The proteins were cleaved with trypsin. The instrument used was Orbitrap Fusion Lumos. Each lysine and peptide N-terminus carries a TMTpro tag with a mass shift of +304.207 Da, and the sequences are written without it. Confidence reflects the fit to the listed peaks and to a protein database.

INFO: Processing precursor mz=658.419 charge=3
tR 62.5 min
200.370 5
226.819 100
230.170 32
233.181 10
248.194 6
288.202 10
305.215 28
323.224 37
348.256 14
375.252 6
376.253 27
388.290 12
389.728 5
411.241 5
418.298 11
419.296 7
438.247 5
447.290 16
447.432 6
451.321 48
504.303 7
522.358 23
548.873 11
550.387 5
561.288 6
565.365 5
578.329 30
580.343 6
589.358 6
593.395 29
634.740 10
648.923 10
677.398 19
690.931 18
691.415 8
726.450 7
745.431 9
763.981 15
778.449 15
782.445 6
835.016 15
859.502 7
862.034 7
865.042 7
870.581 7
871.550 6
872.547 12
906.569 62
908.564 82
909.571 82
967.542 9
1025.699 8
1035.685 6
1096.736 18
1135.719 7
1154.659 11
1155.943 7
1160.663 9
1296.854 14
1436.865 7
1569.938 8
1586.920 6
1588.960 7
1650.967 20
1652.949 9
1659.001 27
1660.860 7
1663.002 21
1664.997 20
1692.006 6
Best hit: AAMVTVAKAKA (confidence 99%)
Modifications: only the fixed ones
Formula: C70[13C]21H160N16[15N]6O22S
Monoisotopic mass: 1972.2325 Da
Precursor neutral mass: 1972.235 Da
Assigned peaks: 578.329 [b3+], 593.395 [y3+], 305.215 [tag ion], 376.253 [b1+], 522.358 [y2+], 677.398 [b4+], 1096.736 [y5+], 690.931 [b8++], 447.290 [b2+], 763.981 [y9++], 778.449 [b5+], 348.256 [a1+], 1296.854 [y7+], 548.873 [y5++], 648.923 [y7++], 1025.699 [y4+], 419.296 [a2+], 726.450 [b9++], 859.502 [b6-H2O+]